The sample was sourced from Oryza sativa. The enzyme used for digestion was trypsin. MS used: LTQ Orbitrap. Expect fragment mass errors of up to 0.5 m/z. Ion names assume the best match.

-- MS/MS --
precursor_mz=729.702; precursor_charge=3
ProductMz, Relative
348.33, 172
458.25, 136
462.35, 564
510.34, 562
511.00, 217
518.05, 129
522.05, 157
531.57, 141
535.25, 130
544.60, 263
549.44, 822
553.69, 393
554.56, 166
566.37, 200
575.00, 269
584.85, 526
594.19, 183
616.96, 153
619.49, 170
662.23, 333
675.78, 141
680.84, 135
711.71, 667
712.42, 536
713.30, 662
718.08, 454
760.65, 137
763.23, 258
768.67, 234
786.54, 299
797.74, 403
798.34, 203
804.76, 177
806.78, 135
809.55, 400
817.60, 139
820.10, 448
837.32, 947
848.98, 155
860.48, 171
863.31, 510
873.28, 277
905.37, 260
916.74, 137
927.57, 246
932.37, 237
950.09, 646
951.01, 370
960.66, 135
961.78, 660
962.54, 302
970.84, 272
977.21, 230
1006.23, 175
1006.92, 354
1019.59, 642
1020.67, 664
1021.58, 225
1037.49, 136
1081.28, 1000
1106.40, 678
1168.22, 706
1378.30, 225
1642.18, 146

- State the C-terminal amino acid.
  Lysine (K)

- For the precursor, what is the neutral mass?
  (m/z − 1.00728) × 3 = 2186.084 Da.

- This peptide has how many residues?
  Residue count: 19.

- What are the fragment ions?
  b4-H2O+ 458.25; y4+ 462.35; y9++ 510.34; y5+ 549.44; y10++ 553.69; b5+ 575.00; b10++ 584.85; y11++ 619.49; y6+ 662.23; y12++ 675.78; b12-H2O++ 680.84; b13++ 763.23; y14++ 806.78; y7+ 809.55; b14++ 820.10; b7+ 837.32; b15++ 863.31; b8-H2O+ 932.37; y17++ 970.84; b17++ 977.21; y9+ 1019.59; y18++ 1020.67; b9+ 1081.28; y10+ 1106.40

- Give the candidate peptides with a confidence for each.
  FVNDVFDIMSPLFLSEVSK (0.99)

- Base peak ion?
  The ion at m/z 1081.28 is b9+, corresponding to the first 9 residues (FVNDVFDIM), charge 1+.